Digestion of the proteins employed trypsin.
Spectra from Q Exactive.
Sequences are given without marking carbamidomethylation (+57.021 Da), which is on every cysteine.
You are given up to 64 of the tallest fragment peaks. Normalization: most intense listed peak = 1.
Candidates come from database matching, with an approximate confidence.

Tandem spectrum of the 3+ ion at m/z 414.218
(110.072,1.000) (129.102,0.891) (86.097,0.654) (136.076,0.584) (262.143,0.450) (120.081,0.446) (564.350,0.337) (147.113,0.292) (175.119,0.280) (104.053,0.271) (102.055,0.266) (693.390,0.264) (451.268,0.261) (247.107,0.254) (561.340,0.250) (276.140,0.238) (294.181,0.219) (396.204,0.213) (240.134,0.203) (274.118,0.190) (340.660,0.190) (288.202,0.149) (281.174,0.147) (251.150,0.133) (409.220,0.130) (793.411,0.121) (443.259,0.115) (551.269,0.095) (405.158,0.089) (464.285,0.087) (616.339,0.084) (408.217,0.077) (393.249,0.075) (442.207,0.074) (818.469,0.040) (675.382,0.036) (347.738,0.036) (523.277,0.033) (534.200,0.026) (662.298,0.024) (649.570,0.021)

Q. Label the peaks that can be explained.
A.
147.113	y1
294.181	y2
393.249	y3
464.285	y4
561.340	y5
281.174	y5^2
818.469	y7
340.660	b5^2
129.102	y1-H2O
274.118	b2-H2O
405.158	b3-H2O
534.200	b4-H2O
662.298	b5-H2O
408.217	parent-H2O^3
102.055	imm(E)
104.053	imm(M)
120.081	imm(F)
136.076	imm(Y)

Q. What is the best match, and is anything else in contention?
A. QYMEKPAVFK
Conf.: 0.99
Other possibilities: none in contention

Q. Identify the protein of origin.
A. UBC core domain-containing protein (ubc-20, Q9TZ69), residues 133 to 142.